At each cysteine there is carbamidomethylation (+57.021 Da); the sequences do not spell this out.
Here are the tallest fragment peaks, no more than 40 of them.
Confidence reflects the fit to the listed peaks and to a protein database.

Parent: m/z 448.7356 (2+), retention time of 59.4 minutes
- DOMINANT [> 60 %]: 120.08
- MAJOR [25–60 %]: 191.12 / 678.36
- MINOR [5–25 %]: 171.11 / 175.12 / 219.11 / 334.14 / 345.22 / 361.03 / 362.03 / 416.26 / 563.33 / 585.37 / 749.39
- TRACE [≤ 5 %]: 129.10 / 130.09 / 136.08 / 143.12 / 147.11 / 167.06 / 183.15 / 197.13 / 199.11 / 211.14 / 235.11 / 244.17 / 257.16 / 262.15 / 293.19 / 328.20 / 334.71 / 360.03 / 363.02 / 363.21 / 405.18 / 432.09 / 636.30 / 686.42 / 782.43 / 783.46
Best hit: FADFAAVR
Confidence: 99%
Mods: none
Precursor error: +1.6 ppm
Explained intensity: 74%
Precursor neutral mass: 895.457 Da
Assignments: 175.12 (y1) | 345.22 (y3) | 416.26 (y4) | 563.33 (y5) | 678.36 (y6) | 749.39 (y7) | 219.11 (b2) | 334.14 (b3) | 257.16 (y2-NH3) | 328.20 (y3-NH3) | 191.12 (a2) | 143.12 (int. AV-CO) | 171.11 (int. AV) | 405.18 (int. ADFA) | 120.08 (immonium F)

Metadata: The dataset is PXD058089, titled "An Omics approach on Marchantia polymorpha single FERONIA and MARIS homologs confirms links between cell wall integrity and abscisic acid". Species of origin: Marchantia polymorpha. Experimental condition: run type: fraction series; material: thallus with rhizoids; pooled conditions: Tak-1, Tak-2, Mpfer-1, Mpmri-1; extract: strong cation exchange fractionation; fraction: SCX fraction 7. Proteolysis: trypsin. Recorded with HCD fragmentation (instrument: Q Exactive Plus).